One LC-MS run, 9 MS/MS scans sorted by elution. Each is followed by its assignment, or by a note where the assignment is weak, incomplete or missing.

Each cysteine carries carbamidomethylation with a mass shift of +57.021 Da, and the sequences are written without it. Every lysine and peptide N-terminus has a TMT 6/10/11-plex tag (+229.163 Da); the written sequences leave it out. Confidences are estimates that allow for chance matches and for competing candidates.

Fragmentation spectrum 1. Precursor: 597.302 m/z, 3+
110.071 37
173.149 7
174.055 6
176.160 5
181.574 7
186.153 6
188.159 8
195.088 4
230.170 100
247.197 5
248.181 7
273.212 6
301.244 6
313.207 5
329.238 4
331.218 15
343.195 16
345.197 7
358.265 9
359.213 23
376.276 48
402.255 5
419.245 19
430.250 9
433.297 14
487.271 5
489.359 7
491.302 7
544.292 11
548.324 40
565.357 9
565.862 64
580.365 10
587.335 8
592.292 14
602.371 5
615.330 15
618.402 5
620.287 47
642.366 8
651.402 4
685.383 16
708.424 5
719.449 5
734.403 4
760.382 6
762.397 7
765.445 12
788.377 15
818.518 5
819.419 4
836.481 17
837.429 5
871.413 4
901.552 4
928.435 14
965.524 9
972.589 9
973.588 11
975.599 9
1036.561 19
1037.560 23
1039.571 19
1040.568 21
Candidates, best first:
1) DGW(+31.99)PAM(+15.99)GIHGDK: probable
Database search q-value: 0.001
Neutral mass: 1788.884 Da
Residues whose order the peaks leave open: G2-W3, P4-A5, M6-I8
Marked peaks: 110.071 (imm(H)), 230.170 (intact tag), 343.195 (y4++), 345.197 (b1), 358.265 (y1-H2O), 376.276 (y1), 419.245 (y6-H2O++), 491.302 (y2), 548.324 (y3), 592.292 (a3), 620.287 (b3), 685.383 (y4), 760.382 (a5), 788.377 (b5), 871.413 (b6-CH4SO), 928.435 (b7-CH4SO)

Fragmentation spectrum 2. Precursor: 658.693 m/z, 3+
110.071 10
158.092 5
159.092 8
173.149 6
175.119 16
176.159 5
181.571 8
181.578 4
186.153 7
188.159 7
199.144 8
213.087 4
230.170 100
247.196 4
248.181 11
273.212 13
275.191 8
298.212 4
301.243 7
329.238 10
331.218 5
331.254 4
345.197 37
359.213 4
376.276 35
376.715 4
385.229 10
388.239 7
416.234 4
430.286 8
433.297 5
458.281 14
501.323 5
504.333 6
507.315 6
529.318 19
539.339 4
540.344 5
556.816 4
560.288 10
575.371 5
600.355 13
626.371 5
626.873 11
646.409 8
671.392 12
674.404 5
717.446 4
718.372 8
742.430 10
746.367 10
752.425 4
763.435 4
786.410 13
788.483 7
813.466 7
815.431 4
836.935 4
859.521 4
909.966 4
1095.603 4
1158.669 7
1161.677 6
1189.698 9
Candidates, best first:
1) DGTGWIATRPASEQVR at M+1: possible
Neutral mass: 1973.057 Da (M+1 peak)
Marked peaks: 158.092 (y1-NH3), 159.092 (imm(W)), 175.119 (y1), 230.170 (intact tag), 345.197 (b1), 560.288 (b4), 718.372 (a5), 746.367 (b5), 786.410 (y7)

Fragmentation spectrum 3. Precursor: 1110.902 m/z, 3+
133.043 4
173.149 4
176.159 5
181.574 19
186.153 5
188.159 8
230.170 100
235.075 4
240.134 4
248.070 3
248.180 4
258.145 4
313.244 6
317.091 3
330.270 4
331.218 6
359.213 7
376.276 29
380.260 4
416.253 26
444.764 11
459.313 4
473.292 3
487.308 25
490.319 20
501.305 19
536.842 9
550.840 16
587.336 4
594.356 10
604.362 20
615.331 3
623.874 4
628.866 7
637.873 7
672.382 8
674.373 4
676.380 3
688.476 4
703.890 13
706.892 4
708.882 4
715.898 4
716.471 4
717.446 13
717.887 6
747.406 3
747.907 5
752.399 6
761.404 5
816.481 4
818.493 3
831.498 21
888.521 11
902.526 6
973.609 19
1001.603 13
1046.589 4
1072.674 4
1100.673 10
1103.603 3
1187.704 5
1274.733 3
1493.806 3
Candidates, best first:
1) EKN(+0.98)GLVSSCSVTGVM(+15.99)SDNSGQLNNK at M+1: probable
Neutral mass: 3329.684 Da (M+1 peak)
Residues whose order the peaks leave open: V11-D17, N18-S19, G20-Q21
Marked peaks: 133.043 (imm(C(cam))), 230.170 (intact tag), 235.075 (internal M(+15.99)S), 240.134 (internal VTG-H2O), 248.070 (internal SC), 258.145 (internal VTG), 331.218 (a1), 359.213 (b1), 376.276 (y1), 416.253 (b3++), 444.764 (b4++), 473.292 (y2-NH3), 490.319 (y2), 501.305 (b5++), 550.840 (b6++), 587.336 (y3-NH3), 594.356 (b7++), 604.362 (y3), 628.866 (b8-H2O++), 637.873 (b8++), 688.476 (a2), 708.882 (b9-H2O++), 716.471 (b2), 717.446 (y4), 717.887 (b9++), 752.399 (b10-H2O++), 761.404 (b10++), 831.498 (b3), 888.521 (b4), 902.526 (y6), 973.609 (a5), 1001.603 (b5), 1072.674 (a6), 1100.673 (b6), 1103.603 (y8), 1187.704 (b7), 1274.733 (b8)

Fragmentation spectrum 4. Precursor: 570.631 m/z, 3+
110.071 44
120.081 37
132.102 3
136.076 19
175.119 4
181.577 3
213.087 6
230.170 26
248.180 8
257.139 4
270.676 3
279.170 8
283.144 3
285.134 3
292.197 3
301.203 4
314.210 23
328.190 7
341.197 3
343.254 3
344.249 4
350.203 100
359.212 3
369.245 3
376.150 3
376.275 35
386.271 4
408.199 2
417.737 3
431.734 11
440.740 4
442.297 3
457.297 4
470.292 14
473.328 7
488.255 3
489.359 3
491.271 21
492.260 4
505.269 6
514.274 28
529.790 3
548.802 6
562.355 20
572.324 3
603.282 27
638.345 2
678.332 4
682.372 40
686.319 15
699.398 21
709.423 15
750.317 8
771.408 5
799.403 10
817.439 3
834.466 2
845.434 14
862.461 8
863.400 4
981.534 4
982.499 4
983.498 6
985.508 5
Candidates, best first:
1) EEDM(+15.99)IHFWK at M+1: confident
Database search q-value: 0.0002
Neutral mass: 1708.871 Da (M+1 peak)
Residues whose order the peaks leave open: none
Marked peaks: 110.071 (imm(H)), 120.081 (imm(F)), 230.170 (intact tag), 359.212 (b1), 376.150 (internal DM(+15.99)I), 376.275 (y1), 488.255 (b2), 562.355 (y2), 603.282 (b3), 686.319 (b4-CH4SO), 709.423 (y3), 750.317 (b4), 799.403 (b5-CH4SO), 863.400 (b5)

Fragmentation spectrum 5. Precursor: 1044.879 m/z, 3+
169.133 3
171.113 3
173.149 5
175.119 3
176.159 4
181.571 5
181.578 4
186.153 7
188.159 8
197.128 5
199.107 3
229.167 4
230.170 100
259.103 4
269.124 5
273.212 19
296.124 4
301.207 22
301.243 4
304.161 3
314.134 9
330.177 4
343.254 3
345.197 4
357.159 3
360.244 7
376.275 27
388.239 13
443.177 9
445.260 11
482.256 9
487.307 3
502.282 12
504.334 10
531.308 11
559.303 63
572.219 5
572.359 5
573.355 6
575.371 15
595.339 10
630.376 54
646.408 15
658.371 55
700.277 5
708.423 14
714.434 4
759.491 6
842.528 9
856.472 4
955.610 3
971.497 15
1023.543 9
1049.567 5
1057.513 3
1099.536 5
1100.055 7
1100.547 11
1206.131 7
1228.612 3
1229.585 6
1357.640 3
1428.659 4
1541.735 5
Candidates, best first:
1) ASGGGVPTDEEQATGLEREIM(+15.99)IAAQK: confident
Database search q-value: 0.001
Neutral mass: 3131.615 Da
Residues whose order the peaks leave open: P7-T8, A13-E19, I20-M21
Marked peaks: 169.133 (internal VP-CO), 171.113 (internal GL), 197.128 (internal VP), 199.107 (internal PT), 230.170 (intact tag), 259.103 (internal SGGG), 273.212 (a1), 296.124 (internal PTD-H2O), 301.207 (b1), 314.134 (internal PTD), 360.244 (a2), 376.275 (y1), 388.239 (b2), 443.177 (internal PTDE), 445.260 (b3), 487.307 (y2-NH3), 502.282 (b4), 504.334 (y2), 531.308 (a5), 559.303 (b5), 572.219 (internal PTDEE), 575.371 (y3), 630.376 (a6), 646.408 (y4), 658.371 (b6), 700.277 (internal PTDEEQ), 759.491 (y5), 842.528 (y6-CH4SO), 856.472 (b8), 955.610 (y7-CH4SO), 971.497 (b9), 1023.543 (precursor-CH4SO+++), 1057.513 (b19++), 1100.547 (b10), 1229.585 (b11), 1357.640 (b12)

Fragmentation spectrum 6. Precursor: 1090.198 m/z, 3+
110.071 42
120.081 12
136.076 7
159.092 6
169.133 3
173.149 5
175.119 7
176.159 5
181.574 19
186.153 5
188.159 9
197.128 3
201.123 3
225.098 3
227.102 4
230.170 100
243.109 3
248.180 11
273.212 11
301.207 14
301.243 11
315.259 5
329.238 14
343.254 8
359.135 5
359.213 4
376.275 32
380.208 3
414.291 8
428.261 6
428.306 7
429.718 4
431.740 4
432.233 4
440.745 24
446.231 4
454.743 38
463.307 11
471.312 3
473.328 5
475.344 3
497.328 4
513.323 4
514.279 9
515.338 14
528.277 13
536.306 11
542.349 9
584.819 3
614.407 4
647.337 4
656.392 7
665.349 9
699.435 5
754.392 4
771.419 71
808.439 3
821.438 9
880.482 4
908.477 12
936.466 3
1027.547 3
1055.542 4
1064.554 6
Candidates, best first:
1) VVNNDHFLYWGDITQNGEDGVECK at M+1: confident
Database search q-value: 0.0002
Neutral mass: 3267.572 Da (M+1 peak)
Residues whose order the peaks leave open: Y9-E18, G20-V21
Marked peaks: 110.071 (imm(H)), 120.081 (imm(F)), 136.076 (imm(Y)), 159.092 (imm(W)), 230.170 (intact tag), 243.109 (internal QN), 301.243 (a1), 329.238 (b1), 359.135 (internal WGD), 376.275 (y1), 428.306 (b2), 446.231 (b6-NH3++), 454.743 (b6++), 528.277 (b7++), 536.306 (y2), 542.349 (b3), 584.819 (b8++), 647.337 (y3-H2O), 656.392 (b4), 665.349 (y3), 754.392 (b5-NH3), 771.419 (b5), 821.438 (y5), 880.482 (a6), 908.477 (b6), 936.466 (y6), 1027.547 (a7), 1055.542 (b7)

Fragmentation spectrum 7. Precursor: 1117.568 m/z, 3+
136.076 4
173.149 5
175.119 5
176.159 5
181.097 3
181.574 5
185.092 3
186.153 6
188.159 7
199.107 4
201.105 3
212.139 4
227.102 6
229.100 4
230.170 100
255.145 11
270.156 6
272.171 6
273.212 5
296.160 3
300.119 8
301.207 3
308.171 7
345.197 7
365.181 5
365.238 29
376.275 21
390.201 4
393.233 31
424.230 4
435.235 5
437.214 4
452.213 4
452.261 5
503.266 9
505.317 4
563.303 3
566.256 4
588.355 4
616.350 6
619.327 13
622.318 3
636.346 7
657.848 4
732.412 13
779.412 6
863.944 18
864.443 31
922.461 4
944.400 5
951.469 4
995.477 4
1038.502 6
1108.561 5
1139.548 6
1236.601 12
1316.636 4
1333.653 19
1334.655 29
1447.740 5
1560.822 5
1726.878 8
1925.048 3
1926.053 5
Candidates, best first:
1) YPELPAREELPSDLLPPTSSPM(+15.99)PSPMPR at M+1: possible
2) YPELPAREELPSDLLPPTSSPMPSPM(+15.99)PR at M+1: unlikely
The fragments leave the site open.
Neutral mass: 3349.682 Da (M+1 peak)
Marked peaks for the first candidate: 136.076 (imm(Y)), 175.119 (y1), 230.170 (intact tag), 255.145 (y2-NH3), 272.171 (y2), 296.160 (internal PPT), 300.119 (internal PSD), 365.238 (a1), 393.233 (b1), 619.327 (b3), 657.848 (b9++), 732.412 (b4), 863.944 (b13++), 864.443 (y8-CH4SO), 951.469 (y9-CH4SO), 1038.502 (y10-CH4SO), 1139.548 (y11-CH4SO), 1236.601 (y12-CH4SO), 1333.653 (y13-CH4SO), 1334.655 (y13-CH4SO iso1), 1726.878 (b13)

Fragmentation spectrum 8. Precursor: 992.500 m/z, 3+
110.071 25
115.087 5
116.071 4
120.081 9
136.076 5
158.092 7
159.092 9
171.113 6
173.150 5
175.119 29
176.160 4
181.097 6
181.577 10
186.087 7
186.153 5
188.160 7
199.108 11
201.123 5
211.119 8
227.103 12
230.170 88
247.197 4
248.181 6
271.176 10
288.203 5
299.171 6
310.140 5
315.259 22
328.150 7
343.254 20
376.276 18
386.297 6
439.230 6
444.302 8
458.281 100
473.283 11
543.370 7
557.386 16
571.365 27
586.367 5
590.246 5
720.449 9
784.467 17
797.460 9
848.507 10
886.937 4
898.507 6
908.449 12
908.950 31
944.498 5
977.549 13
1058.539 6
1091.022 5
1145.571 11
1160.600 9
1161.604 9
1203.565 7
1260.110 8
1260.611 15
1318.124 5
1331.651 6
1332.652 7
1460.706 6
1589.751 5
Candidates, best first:
1) IDLPETFDAREQWSNCPTIGQIR: confident
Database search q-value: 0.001
Neutral mass: 2974.478 Da
Residues whose order the peaks leave open: P4-E5, F7-D8, A9-Q12, P17-T18, G20-Q21
Marked peaks: 120.081 (imm(F)), 158.092 (y1-NH3), 159.092 (imm(W)), 171.113 (internal IG), 175.119 (y1), 181.097 (internal PT-H2O), 186.087 (internal GQ), 199.108 (internal PT), 227.103 (internal PE), 230.170 (intact tag), 271.176 (y2-NH3), 288.203 (y2), 299.171 (internal IGQ), 310.140 (internal PET-H2O), 315.259 (a1), 328.150 (internal PET), 343.254 (b1), 458.281 (b2), 473.283 (y4), 543.370 (a3), 571.365 (b3), 586.367 (y5), 590.246 (internal PETFD), 784.467 (y7), 797.460 (b5), 898.507 (b6), 908.449 (y15++), 944.498 (y8), 1058.539 (y9), 1145.571 (y10), 1160.600 (b8), 1161.604 (b8 iso1), 1331.651 (y11), 1332.652 (y11 iso1)

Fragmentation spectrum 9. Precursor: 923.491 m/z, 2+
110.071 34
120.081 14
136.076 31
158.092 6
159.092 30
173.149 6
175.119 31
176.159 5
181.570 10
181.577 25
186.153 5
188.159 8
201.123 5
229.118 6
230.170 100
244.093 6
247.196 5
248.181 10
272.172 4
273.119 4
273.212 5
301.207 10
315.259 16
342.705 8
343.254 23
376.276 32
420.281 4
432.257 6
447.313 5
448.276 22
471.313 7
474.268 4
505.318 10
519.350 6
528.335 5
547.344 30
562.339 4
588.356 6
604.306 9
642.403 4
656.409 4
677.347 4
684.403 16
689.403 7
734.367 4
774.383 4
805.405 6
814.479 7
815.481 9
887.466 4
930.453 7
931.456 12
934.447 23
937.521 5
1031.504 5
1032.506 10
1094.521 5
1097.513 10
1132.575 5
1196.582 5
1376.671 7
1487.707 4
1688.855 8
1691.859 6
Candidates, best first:
1) LQGMEQDVLQAIDR at M+1: probable
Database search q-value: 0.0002
Neutral mass: 1844.967 Da (M+1 peak)
Residues whose order the peaks leave open: M4-D7, V8-Q10, A11-D13
Marked peaks: 158.092 (y1-NH3), 175.119 (y1), 230.170 (intact tag), 273.119 (y2-NH3), 315.259 (a1), 343.254 (b1), 471.313 (b2), 474.268 (y4), 528.335 (b3), 814.479 (y7), 815.481 (y7 iso1), 1031.504 (b7), 1032.506 (b7 iso1)

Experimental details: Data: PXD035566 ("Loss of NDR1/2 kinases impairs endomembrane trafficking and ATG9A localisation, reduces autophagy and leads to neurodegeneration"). Sample source (organism): Mus musculus. Sample details: strain: C57BL/6J background; material: hippocampus; time: postnatal day 20; extract: total proteome (phospho-enrichment flow-through), high-pH reversed-phase fraction; tmt mix: 5 control and 5 Ndr1/2 double knockout hippocampi; fraction: high-pH fraction 4. Proteins were digested with trypsin. Which instrument and fragmentation? Orbitrap Eclipse and HCD.